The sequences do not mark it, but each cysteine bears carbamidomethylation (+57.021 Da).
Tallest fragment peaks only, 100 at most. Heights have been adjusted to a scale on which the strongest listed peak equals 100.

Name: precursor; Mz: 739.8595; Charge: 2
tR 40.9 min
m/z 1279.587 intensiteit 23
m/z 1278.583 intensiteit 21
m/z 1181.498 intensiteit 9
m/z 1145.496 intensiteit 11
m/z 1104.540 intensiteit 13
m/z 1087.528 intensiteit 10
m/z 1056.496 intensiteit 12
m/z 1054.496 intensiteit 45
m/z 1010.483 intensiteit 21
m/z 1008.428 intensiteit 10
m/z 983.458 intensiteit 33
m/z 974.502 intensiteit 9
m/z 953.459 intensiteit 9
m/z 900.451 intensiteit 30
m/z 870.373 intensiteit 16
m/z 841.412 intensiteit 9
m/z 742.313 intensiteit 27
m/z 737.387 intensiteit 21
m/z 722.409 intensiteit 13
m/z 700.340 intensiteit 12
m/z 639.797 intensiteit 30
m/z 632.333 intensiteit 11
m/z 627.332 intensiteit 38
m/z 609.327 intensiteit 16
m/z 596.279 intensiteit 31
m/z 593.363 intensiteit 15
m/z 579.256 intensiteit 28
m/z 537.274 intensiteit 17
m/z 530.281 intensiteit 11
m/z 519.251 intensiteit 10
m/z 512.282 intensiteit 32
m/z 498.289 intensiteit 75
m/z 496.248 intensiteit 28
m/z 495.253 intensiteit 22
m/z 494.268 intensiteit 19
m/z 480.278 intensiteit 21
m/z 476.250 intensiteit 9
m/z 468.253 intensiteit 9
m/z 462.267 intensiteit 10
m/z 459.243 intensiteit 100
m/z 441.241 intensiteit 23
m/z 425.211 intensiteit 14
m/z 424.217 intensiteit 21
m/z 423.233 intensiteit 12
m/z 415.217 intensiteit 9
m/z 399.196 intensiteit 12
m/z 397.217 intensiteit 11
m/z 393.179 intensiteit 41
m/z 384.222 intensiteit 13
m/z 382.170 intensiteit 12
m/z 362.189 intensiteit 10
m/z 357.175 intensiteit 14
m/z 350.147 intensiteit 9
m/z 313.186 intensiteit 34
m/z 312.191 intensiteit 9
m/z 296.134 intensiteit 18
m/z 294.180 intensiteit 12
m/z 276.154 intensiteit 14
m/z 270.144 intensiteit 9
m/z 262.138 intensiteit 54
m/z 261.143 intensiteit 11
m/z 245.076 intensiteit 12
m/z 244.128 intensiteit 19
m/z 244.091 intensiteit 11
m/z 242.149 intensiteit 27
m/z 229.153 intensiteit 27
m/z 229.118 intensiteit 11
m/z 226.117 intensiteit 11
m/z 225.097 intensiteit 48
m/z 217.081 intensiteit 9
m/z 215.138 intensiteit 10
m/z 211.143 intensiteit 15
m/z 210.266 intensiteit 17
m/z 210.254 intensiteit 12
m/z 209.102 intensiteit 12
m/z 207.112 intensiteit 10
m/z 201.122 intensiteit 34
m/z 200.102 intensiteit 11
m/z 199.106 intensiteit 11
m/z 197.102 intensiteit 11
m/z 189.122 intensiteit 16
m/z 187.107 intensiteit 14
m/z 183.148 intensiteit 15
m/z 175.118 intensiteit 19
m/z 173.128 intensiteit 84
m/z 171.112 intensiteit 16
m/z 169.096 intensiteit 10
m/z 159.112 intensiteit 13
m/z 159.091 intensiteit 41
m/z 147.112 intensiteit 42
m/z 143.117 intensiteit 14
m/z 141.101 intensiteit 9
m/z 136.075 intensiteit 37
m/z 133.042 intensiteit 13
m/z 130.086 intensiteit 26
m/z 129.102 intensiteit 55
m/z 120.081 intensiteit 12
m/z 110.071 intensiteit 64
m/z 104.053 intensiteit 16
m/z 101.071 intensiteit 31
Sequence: TVSHALQYWMDK
Assignment confidence: high, 99%
Molecular formula: C67H99N17O19S; Calculated mass: 1477.7024 Da; Bonds covered: 10 of 11; Protein: Acidic mammalian chitinase-like (LOC116288316, A0A6P8HE76); Neutral mass: 1477.704 Da; Order taken from the database: T1-V2
Interpreted peaks: y1 147.112, y2 262.138, y3 393.179, y4 579.256, y5 742.313, y6 870.373, y7 983.458, y8 1054.496, y9²⁺ 596.279, y10 1278.583, y10²⁺ 639.797, b2 201.122, b4 425.211, b5 496.248, b6 609.327, b7 737.387, b8 900.451, y1-H2O 129.102, y1-NH3 130.086, y2-H2O 244.128, b3-H2O 270.144, a2 173.128, a4 397.217, a5 468.253, internal SHA 296.134, internal ALQ 313.186, internal ALQY 476.250, imm. Q 101.071, imm. M 104.053, imm. H 110.071, imm. Y 136.075, imm. W 159.091, y10 isotope 1279.587

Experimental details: The sample under study is from Actinia fragacea. The sample: extract: SDT buffer protein extract, trypsin digest. Digestion of the proteins employed trypsin. Instrument of acquisition: Q Exactive HF.